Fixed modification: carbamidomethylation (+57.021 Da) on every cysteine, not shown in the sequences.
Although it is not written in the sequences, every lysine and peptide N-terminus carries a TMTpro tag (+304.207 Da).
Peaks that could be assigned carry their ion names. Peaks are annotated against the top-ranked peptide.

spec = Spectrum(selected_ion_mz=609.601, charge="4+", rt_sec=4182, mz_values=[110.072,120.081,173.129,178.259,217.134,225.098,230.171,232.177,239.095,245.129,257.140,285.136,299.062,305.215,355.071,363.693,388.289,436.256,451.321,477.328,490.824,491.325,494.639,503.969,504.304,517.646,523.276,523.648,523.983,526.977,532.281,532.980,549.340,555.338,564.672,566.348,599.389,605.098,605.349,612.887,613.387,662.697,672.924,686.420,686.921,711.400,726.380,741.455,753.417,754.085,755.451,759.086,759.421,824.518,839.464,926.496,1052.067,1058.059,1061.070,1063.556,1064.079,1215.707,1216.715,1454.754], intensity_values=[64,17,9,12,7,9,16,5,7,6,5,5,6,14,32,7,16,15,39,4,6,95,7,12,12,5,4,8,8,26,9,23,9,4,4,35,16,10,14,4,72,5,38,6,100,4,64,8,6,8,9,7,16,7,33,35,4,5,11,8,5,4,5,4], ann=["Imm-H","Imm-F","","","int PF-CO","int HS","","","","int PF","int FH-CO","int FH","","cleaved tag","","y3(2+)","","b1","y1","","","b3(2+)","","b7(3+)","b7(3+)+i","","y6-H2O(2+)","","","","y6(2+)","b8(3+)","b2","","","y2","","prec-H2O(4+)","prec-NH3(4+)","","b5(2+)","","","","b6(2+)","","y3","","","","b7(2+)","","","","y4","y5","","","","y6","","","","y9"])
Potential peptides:
1. MIKPFFHSLCDK: near certain
Formula: C94[13C]21H182N20[15N]6O26S2 | Calculated mass: 2434.3687 Da | Share of listed intensity explained: 69% | Protein match: Thioredoxin (Txn, P10639) | Location: 37-48 | Observed mass: 2434.375 Da

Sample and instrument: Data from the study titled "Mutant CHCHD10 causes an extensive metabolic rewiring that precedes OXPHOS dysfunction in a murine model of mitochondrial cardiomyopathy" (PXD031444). The sample analysed here came from Mus musculus. Recorded for this sample: material: heart. Proteolysis: trypsin. Which instrument and fragmentation? Orbitrap Fusion Lumos and HCD.